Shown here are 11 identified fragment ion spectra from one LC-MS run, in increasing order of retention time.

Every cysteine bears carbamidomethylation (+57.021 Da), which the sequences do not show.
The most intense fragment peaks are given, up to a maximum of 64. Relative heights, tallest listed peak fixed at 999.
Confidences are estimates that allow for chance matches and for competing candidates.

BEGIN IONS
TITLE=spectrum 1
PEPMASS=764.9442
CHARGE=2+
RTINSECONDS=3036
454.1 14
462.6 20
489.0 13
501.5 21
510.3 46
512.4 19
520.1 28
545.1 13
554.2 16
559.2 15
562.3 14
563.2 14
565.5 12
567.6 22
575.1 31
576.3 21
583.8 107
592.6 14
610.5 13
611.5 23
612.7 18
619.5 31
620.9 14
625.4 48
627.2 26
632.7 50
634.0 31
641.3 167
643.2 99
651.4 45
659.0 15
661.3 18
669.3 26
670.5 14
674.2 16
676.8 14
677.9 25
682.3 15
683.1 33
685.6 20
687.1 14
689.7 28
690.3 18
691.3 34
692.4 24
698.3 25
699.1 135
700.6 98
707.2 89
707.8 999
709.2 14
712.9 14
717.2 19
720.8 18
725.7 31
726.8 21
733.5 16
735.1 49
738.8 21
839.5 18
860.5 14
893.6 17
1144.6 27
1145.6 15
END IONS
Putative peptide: DLRKRLQKLETE 0.99
Assignments: [(619.5, "y(5)"), (641.3, "a(5) or b(10)++"), (651.4, "b(5)-H2O"), (669.3, "b(5)"), (670.5, "b(5) 13C"), (707.8, "y(11)++"), (1144.6, "y(9)"), (1145.6, "y(9) 13C")]

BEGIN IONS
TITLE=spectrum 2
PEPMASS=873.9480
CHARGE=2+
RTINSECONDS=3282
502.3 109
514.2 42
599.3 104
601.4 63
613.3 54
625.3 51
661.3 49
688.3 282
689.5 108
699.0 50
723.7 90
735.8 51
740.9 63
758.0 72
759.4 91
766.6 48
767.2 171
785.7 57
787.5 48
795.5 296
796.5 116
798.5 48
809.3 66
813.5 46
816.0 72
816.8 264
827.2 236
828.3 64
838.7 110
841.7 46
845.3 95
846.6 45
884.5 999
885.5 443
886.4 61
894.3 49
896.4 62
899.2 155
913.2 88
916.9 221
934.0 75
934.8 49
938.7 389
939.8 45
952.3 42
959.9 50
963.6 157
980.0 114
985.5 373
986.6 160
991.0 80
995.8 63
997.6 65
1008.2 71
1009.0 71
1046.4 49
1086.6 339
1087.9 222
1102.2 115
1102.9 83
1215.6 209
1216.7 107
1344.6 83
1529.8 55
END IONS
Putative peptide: DVSTEETTPVSVRGAKA 0.99
Assignments: [(502.3, "y(5)"), (514.2, "b(5)-H2O"), (599.3, "y(12)-H2O++"), (601.4, "y(6)"), (661.3, "b(6)"), (688.3, "y(7)"), (689.5, "y(7) 13C"), (723.7, "y(14)++"), (787.5, "y(8)"), (845.3, "b(8)-H2O"), (884.5, "y(9)"), (885.5, "y(9) 13C"), (985.5, "y(10)"), (986.6, "y(10) 13C"), (1086.6, "y(11)"), (1215.6, "y(12)"), (1216.7, "y(12) 13C"), (1344.6, "y(13)"), (1529.8, "b(15)")]

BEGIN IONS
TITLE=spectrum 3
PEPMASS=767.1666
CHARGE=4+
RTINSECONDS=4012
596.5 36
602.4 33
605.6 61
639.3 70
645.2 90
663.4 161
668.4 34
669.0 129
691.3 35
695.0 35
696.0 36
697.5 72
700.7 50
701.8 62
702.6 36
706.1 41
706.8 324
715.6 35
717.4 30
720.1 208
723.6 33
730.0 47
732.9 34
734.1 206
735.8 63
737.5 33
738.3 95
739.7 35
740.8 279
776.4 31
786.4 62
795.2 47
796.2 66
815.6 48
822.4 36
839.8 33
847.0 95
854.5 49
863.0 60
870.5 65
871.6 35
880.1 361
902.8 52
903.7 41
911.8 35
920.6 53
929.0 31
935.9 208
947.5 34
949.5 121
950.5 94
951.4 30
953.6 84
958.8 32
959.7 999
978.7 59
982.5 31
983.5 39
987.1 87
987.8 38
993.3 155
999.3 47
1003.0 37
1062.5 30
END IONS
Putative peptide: DLAERGVIQKVDQHSKQAIYTRVPAATA 0.99
Assignments: [(645.2, "b(17)+++"), (669.0, "b(18)+++"), (706.8, "b(19)+++"), (738.3, "y(20)+++"), (854.5, "b(8)"), (880.1, "y(24)+++"), (935.9, "b(25)+++"), (949.5, "y(9)"), (950.5, "y(9) 13C"), (982.5, "b(9)"), (1062.5, "y(10)")]

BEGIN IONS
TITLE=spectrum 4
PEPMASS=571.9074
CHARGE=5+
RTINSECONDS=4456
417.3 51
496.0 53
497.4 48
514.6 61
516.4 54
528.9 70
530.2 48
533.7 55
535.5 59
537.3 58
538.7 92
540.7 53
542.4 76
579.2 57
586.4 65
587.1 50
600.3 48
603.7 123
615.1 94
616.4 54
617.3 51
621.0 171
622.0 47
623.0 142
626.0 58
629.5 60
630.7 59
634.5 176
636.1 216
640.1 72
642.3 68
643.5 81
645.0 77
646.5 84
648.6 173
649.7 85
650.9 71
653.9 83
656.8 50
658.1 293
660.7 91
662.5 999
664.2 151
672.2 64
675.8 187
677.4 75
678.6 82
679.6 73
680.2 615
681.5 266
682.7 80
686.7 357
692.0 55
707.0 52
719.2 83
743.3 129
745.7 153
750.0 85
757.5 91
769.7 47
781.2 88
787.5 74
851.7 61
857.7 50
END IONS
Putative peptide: [Acetyl]-PAGTKEQIECPLKGVTLLNSPRYNK 0.90
Assignments: [(621.0, "y(16)+++"), (677.4, "y(5)"), (681.5, "y(12)++"), (745.7, "y(13)++")]

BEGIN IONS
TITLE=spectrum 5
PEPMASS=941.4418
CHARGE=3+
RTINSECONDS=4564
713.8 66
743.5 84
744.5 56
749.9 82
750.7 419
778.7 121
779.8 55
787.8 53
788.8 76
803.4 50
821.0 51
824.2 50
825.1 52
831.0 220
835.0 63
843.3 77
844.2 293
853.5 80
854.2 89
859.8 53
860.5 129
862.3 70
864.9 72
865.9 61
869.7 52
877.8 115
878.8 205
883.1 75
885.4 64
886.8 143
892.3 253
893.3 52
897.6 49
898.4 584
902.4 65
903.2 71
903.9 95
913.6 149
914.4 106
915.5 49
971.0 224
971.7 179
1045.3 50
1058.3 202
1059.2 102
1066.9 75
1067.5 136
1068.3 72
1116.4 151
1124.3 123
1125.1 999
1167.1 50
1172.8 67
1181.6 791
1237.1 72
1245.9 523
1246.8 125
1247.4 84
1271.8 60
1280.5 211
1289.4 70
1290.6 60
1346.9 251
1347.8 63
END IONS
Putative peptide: DMARKEAIENGNRAESVCTDIESNL 0.90
Assignments: [(743.5, "b(13)++"), (831.0, "b(22)+++"), (886.8, "b(16)++"), (1245.9, "b(22)++")]

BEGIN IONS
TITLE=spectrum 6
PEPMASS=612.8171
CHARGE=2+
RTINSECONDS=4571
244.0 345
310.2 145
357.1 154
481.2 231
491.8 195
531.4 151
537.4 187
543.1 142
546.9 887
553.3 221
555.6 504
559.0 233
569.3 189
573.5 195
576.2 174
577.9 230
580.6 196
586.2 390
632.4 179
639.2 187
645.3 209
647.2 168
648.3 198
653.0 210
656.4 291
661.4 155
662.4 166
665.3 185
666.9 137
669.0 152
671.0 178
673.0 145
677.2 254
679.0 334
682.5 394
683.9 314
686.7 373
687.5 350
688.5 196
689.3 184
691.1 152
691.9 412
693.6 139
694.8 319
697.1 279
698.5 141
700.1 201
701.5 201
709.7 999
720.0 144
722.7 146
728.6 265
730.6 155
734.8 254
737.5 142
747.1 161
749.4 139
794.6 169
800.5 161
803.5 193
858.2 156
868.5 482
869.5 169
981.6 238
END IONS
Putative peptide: DQLGELMKKY 0.99
Assignments: [(244.0, "b(2)"), (310.2, "y(2)"), (357.1, "b(3)"), (555.6, "y(9)++"), (569.3, "y(4)"), (656.4, "b(6)"), (682.5, "y(5)"), (868.5, "y(7)"), (869.5, "y(7) 13C"), (981.6, "y(8)")]

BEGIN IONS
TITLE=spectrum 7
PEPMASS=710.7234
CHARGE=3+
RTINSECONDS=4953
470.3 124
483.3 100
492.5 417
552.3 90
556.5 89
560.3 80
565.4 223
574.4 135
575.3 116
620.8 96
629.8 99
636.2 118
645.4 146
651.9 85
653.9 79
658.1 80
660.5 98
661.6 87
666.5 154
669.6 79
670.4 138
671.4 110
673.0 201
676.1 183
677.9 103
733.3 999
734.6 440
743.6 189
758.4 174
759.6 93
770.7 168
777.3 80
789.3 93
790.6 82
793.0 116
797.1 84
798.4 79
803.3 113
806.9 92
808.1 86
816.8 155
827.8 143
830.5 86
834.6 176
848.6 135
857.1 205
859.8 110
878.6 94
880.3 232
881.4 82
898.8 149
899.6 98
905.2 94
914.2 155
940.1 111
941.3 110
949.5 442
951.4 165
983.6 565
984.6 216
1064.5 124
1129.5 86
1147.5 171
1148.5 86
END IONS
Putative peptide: DEKRIQEFTPQLVQLAKS 0.90
Assignments: [(492.5, "y(9)++"), (574.4, "b(9)++"), (645.4, "y(6)"), (734.6, "b(12)-H2O++"), (743.6, "b(12)++"), (758.4, "y(7)"), (759.6, "y(7) 13C"), (857.1, "b(14)++"), (949.5, "b(16)++"), (983.6, "y(9)"), (984.6, "y(9) 13C"), (1129.5, "b(9)-H2O"), (1147.5, "b(9)"), (1148.5, "b(9) 13C")]

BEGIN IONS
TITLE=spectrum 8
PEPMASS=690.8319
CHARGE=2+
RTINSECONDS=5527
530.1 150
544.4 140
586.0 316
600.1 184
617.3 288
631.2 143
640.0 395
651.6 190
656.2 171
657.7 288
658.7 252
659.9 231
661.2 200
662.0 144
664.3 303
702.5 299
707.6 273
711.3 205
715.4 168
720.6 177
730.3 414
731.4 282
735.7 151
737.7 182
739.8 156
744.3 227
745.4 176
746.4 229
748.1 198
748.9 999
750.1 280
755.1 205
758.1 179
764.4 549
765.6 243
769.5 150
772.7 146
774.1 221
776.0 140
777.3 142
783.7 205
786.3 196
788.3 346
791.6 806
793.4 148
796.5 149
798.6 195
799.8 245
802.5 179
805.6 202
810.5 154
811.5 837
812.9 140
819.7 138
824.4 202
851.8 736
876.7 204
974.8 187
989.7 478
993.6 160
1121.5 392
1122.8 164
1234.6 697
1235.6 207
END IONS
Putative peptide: DLDWSGYRGAIQ 0.99
Assignments: [(544.4, "y(5)"), (617.3, "b(5)"), (707.6, "y(6)"), (764.4, "y(7)"), (993.6, "b(8)"), (1121.5, "b(10)"), (1234.6, "b(11)"), (1235.6, "b(11) 13C")]

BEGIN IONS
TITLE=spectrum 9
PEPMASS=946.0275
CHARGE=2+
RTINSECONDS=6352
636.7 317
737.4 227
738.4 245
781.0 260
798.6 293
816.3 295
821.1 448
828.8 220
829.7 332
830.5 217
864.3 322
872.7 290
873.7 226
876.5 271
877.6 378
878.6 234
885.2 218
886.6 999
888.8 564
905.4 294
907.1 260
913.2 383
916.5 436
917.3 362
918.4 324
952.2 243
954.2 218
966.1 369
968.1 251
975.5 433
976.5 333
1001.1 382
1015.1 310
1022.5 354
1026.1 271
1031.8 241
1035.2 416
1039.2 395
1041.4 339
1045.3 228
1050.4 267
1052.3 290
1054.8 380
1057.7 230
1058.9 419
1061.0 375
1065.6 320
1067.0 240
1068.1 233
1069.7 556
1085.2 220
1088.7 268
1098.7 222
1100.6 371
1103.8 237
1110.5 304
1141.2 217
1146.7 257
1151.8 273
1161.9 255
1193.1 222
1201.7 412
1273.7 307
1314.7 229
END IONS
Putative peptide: DLGTACGKLFRVGVLAIT 0.90
Assignments: [(888.8, "y(17)++"), (916.5, "b(9)"), (975.5, "y(9)"), (976.5, "y(9) 13C"), (1088.7, "y(10)"), (1273.7, "y(12)")]

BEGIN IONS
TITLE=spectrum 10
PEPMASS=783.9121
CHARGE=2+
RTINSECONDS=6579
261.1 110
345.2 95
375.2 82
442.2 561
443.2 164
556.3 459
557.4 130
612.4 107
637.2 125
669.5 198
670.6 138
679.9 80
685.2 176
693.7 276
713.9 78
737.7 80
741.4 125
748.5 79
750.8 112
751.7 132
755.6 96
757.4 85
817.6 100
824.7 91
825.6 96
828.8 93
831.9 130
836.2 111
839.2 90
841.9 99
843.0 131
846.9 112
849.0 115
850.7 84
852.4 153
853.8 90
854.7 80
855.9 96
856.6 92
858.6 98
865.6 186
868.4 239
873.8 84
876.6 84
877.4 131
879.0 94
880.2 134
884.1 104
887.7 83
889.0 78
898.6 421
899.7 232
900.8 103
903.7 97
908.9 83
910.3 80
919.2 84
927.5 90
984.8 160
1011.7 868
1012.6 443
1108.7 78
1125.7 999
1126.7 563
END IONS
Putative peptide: DLISRAEILNPYY 0.90
Assignments: [(345.2, "y(2)"), (442.2, "y(3)"), (443.2, "y(3) 13C"), (556.3, "y(4)"), (669.5, "y(5)"), (898.6, "b(8)"), (899.7, "b(8) 13C"), (1011.7, "b(9)"), (1012.6, "b(9) 13C"), (1108.7, "b(10)-NH3"), (1125.7, "b(10)"), (1126.7, "b(10) 13C")]

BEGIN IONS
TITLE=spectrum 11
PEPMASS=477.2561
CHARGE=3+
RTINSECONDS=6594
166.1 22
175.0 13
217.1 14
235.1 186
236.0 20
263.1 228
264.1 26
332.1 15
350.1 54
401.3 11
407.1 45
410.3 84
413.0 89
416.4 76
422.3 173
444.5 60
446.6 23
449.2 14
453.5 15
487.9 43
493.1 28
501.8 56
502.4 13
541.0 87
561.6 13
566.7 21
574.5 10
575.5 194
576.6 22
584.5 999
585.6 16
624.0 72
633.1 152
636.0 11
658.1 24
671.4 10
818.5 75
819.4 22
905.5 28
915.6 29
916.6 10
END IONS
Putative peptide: DFSPFKKGFLPF 0.90
Assignments: [(166.1, "y(1)"), (235.1, "a(2)"), (263.1, "y(2) or b(2)"), (350.1, "b(3)"), (422.3, "b(11)+++"), (541.0, "y(9)++"), (575.5, "b(10)-H2O++ or y(10)-H2O++"), (584.5, "y(10)++ or b(10)++"), (624.0, "b(11)-H2O++"), (633.1, "b(11)++"), (658.1, "y(11)++")]

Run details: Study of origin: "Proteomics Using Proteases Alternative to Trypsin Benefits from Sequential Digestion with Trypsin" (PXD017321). Sample from Schizosaccharomyces pombe OY26. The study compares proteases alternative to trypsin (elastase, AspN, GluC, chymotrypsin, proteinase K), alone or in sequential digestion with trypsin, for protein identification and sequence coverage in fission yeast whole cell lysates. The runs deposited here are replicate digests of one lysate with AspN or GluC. Sample details: strain: oy26; material: whole cell lysate; extract: in-gel digest with AspN. Enzyme used for proteolysis: Asp-N. For these measurements the instrument was LTQ Orbitrap Elite and fragmentation was done by CID. Expect fragment mass errors of up to 0.5 m/z.